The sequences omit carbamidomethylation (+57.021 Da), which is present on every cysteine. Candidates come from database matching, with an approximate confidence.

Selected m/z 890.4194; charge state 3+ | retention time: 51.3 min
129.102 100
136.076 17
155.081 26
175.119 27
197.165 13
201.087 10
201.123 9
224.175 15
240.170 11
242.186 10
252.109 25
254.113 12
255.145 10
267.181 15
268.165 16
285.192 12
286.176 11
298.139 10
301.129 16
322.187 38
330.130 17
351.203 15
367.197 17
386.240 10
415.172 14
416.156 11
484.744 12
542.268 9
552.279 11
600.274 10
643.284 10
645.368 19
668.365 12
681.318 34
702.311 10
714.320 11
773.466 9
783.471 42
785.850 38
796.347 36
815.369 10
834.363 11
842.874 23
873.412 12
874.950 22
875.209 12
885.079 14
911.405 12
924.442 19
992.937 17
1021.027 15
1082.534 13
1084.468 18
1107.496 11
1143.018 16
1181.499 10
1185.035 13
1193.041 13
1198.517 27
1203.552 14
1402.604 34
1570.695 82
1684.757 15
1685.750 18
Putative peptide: [Carbamyl]-KLTALDYHNPAGFNCKDETEFR
ID confidence: 99%
Also possible: -
Mods: carbamylation on the N-terminus | Molecular formula: C116H173N33O38S | Explained intensity: 56% | Bond coverage: 15 of 21 | Protein: RNA transcription, translation and transport factor protein (RTRAF, Q9Y224) | Species: Homo sapiens | Neutral mass: 2668.236 Da
Fragment ions: 1570.695 = y13; 785.850 = y13++; 322.187 = y2; 796.347 = y6; 681.318 = y5; 1402.604 = y11; 1198.517 = y9; 175.119 = y1; 252.109 = internal HN; 842.874 = y14++; 924.442 = y7; 1685.750 = y14 isotope; 1084.468 = y8; 992.937 = y16++; 136.076 = immonium Y; 268.165 = b2-NH3; 301.129 = internal YH; 1684.757 = y14; 267.181 = b2-H2O; 415.172 = internal YHN; 1193.041 = y20++; 1082.534 = b9-NH3; 668.365 = b6-NH3; 484.744 = b8-NH3++; 911.405 = y15++; 285.192 = b2; 873.412 = b15++; 552.279 = y4; 286.176 = internal LTA; 416.156 = internal DYH; 834.363 = y14-NH3++; 1181.499 = y9-NH3; 386.240 = b3

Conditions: The sample comes from Homo sapiens. Sample conditions: clinical group: histologically normal; time: fetal; material: ovary; extract: basic reversed-phase peptide fractionation; method: basic reversed-phase fractionation, LTQ Orbitrap Elite; fraction: 11. Enzyme used for proteolysis: trypsin. Fragmentation was done with HCD.